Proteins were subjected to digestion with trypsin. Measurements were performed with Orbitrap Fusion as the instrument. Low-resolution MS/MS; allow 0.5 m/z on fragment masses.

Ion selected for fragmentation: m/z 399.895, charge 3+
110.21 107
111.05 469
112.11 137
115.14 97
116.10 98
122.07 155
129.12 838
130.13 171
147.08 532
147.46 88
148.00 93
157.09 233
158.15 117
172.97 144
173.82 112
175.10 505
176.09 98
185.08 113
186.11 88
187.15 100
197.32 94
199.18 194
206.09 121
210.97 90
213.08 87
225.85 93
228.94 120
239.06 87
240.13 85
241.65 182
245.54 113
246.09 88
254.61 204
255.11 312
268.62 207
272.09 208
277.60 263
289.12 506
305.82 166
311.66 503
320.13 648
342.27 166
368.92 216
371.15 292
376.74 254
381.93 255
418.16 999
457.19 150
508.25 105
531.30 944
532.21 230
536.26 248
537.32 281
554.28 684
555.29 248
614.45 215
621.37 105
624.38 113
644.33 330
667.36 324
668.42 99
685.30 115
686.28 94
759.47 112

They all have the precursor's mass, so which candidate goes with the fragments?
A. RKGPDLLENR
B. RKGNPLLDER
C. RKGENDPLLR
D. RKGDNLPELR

A, i.e. RKGPDLLENR.

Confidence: 99%
Fragment assignments: 175.10 -> y1, 289.12 -> y2, 418.16 -> y3, 531.30 -> y4, 644.33 -> y5, 759.47 -> y6, 457.19 -> y8 2+, 342.27 -> b3, 554.28 -> b5, 277.60 -> b5 2+, 667.36 -> b6, 157.09 -> y1-H2O, 272.09 -> y2-NH3, 536.26 -> b5-H2O, 129.12 -> a1, 532.21 -> y4 13C, 555.29 -> b5 13C, 668.42 -> b6 13C